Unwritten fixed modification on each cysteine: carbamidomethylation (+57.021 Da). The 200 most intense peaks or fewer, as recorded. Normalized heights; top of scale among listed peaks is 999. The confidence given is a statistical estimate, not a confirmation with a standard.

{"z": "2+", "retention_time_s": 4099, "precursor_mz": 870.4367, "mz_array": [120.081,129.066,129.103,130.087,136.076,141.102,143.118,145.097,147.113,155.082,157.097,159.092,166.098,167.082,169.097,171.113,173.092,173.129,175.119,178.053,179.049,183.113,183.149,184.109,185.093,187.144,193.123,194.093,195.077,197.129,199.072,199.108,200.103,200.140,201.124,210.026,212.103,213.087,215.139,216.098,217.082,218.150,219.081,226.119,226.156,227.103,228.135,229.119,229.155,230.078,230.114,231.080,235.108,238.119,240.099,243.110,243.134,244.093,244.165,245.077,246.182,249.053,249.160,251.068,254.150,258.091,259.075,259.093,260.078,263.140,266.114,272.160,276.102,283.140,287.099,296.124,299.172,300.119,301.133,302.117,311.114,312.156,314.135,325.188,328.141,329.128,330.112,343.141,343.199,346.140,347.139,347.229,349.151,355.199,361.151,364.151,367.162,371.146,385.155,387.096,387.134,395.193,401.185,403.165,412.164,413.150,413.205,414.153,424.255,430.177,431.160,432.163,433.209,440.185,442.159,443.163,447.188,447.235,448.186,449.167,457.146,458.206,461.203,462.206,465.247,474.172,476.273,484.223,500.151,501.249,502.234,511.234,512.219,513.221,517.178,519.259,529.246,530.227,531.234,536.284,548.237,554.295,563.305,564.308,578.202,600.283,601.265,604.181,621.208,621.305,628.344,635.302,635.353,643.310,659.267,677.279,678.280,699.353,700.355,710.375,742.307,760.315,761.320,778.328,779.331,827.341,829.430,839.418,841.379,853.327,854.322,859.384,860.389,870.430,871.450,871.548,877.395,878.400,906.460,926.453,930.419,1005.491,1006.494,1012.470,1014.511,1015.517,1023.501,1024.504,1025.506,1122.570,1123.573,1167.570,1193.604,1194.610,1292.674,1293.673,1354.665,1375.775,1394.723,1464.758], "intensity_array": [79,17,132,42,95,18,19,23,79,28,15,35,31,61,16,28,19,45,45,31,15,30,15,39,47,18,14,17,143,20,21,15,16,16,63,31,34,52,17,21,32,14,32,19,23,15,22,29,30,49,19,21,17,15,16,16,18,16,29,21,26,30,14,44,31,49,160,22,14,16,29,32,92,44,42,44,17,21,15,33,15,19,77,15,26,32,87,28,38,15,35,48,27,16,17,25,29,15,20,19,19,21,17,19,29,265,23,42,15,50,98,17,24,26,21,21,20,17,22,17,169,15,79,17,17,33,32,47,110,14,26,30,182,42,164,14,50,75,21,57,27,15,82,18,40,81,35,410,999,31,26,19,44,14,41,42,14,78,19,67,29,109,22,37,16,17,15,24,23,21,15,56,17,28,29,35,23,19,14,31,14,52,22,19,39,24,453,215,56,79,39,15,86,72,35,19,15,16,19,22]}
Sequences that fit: {"QM(+15.99)ATVAVPSEFSETVK": "99%"}
Mods: oxidation on M2 | Theoretical neutral mass: 1738.8448 Da | Precursor mass error: +8.1 ppm | Bonds covered: 14 of 15 | Precursor neutral mass: 1738.859 Da | Order not fixed by the main ion series: Q1-M2
Peak identities: 1023.501 [y9], 1024.504 [y9 isotope], 259.075 [b2-NH3], 129.103 [y1-H2O], 431.160 [b4-NH3], 276.102 [b2], 330.112 [b3-NH3], 1193.604 [y11], 563.305 [y5], 600.283 [b6-H2O], 147.113 [y1], 461.203 [int. PSEF], 120.081 [F immonium], 1122.570 [y10], 699.353 [b7-H2O], 314.135 [int. PSE], 530.227 [b5-NH3], 1194.610 [y11 isotope], 710.375 [y6], 1025.506 [y9 2nd isotope], 1005.491 [y9-H2O], 529.246 [b5-H2O], 430.177 [b4-H2O], 258.091 [b2-H2O], 347.229 [y3], 283.140 [b3-CH4SO], 296.124 [int. PSE-H2O], 130.087 [y1-NH3], 677.279 [int. PSEFSE], 1123.573 [y10 isotope], 343.199 [int. ATVA], 347.139 [b3], 601.265 [b6-NH3], 1292.674 [y12], 212.103 [b2-CH4SO], 329.128 [b3-H2O], 476.273 [y4], 272.160 [int. ATV], 926.453 [y8], 254.150 [int. ATV-H2O], 229.155 [y2-NH3], 870.430 [precursor^2+], 548.237 [int. PSEFS], 246.182 [y2], 364.151 [int. SEF], 839.418 [y7], 413.205 [int. VPSE], 1464.758 [y14], 1006.494 [y9-H2O isotope], 448.186 [b4], 259.093 [b2-H2O isotope], 531.234 [b5-NH3 isotope], 700.355 [b7-H2O isotope], 1293.673 [y12 isotope], 1012.470 [b10-H2O], 564.308 [y5 isotope], 432.163 [b4-NH3 isotope], 462.206 [int. PSEF isotope], 355.199 [int. AVPS], 346.140 [int. SEF-H2O], 554.295 [b6-CH4SO], 260.078 [b2-NH3 isotope], 678.280 [int. PSEFSE isotope]

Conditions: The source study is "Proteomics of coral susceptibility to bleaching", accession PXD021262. Sample conditions: organism: Montipora capitata; material: coral tissue and skeletal matrix. The protein sample was treated with trypsin for digestion. Spectra were recorded on Q Exactive using HCD fragmentation.